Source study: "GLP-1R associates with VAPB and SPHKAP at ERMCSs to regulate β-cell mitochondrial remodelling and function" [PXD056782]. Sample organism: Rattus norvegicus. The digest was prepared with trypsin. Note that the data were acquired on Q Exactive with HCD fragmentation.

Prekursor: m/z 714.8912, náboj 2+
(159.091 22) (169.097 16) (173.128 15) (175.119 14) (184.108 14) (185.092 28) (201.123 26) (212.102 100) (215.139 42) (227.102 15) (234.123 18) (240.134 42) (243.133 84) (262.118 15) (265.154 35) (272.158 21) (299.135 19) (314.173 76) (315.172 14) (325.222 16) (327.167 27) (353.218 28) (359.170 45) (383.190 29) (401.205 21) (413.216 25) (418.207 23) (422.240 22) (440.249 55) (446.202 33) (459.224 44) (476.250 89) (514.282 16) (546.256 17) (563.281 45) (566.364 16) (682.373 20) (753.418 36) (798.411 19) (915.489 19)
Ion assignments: 169.097 -> int. PA | 173.128 -> int. LS-CO | 184.108 -> int. PN-CO | 185.092 -> int. SP | 201.123 -> int. LS | 212.102 -> int. PN | 215.139 -> a2 | 234.123 -> int. NF-CO | 240.134 -> int. PAA | 243.133 -> b2 | 262.118 -> int. NF | 265.154 -> y2 | 272.158 -> int. ALS | 299.135 -> int. SPN | 314.173 -> b3 | 327.167 -> int. SPAA | 353.218 -> int. PAAL | 359.170 -> int. PNF | 401.205 -> int. EALS | 440.249 -> int. PAALS | 446.202 -> int. SPNF | 459.224 -> y4-NH3 | 476.250 -> y4 | 514.282 -> b5 | 546.256 -> y5-NH3 | 563.281 -> y5 | 682.373 -> b7 | 753.418 -> b8 | 915.489 -> y9
Leading candidate: LEALSPAALSPNFV 98%
Calculated monoisotopic mass: 1427.7660 Da
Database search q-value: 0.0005
Residues whose order the peaks leave open: L1-E2, L4-S5, P6-A7, P11-N12, F13-V14